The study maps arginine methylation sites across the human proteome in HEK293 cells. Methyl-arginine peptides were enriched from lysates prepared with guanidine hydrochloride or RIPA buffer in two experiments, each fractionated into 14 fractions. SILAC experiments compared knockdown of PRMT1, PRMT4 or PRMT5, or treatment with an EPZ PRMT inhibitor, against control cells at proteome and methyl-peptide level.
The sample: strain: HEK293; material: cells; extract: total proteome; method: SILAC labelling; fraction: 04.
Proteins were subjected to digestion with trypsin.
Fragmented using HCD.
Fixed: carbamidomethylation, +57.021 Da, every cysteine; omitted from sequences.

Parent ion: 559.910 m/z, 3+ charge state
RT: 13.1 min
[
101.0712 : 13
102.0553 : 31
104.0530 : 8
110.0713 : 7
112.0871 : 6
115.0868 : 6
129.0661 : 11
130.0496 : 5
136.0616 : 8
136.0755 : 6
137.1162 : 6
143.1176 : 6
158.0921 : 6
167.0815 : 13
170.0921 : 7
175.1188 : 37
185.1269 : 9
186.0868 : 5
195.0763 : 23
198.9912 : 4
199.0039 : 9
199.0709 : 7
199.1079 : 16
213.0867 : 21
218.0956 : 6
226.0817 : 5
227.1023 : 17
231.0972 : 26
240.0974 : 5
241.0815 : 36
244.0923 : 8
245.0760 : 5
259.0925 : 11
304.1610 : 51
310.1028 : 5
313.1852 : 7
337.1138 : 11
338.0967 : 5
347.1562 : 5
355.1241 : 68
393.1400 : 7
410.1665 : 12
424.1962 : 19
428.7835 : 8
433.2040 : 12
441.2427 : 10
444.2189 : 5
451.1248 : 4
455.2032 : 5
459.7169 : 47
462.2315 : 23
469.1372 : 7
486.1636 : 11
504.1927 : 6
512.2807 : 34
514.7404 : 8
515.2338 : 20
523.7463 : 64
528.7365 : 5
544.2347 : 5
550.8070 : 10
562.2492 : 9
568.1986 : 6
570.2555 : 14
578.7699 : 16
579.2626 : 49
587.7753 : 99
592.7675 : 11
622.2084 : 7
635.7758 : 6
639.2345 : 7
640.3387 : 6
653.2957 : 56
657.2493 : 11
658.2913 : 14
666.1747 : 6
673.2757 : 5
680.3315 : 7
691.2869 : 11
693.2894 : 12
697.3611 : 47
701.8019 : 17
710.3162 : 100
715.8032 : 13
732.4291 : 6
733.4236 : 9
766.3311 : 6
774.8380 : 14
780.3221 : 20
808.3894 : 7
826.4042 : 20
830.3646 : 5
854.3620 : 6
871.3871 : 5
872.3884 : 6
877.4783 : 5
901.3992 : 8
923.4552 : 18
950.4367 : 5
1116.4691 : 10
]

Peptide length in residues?
A total of 13 residues.

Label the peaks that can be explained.
  175.1188 y1 +R
  304.1610 y2 +E
  433.2040 y3 +E
  562.2492 y4 +E
  691.2869 y5 +E
  424.1962 y6^2 +R
  459.7169 y7^2 +A
  523.7463 y8^2 +Q
  587.7753 y9^2 +Q
  653.2957 y10^2 +M
  710.3162 y11^2 +N
  774.8380 y12^2 +E
  259.0925 b2 +EE
  1116.4691 b9
  158.0921 y1-17
  544.2347 y4-18
  673.2757 y5-18
  830.3646 y6-17
  901.3992 y7-17
  514.7404 y8-18^2
  515.2338 y8-17^2
  578.7699 y9-18^2
  579.2626 y9-17^2
  701.8019 y11-17^2
  766.3311 y12-17^2
  241.0815 b2-18
  355.1241 b3-18
  486.1636 b4-18
  102.0553 a1
  231.0972 a2
  226.0817 int(EN-18)
  244.0923 int(EN)
  101.0712 immonium Q
  104.0530 immonium M
  112.0871 immonium R-17

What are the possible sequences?
EENMQQAREEEER
Conf.: 99%

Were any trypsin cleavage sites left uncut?
Yes; the enzyme missed 1, after R8.

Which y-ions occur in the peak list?
y1, y2, y3, y4, y5, y6, y7, y8, y9, y10, y11 and y12.

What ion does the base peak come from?
The ion y11^2 accounts for m/z 710.3162: the last 11 residues (NMQQAREEEER), charge 2+.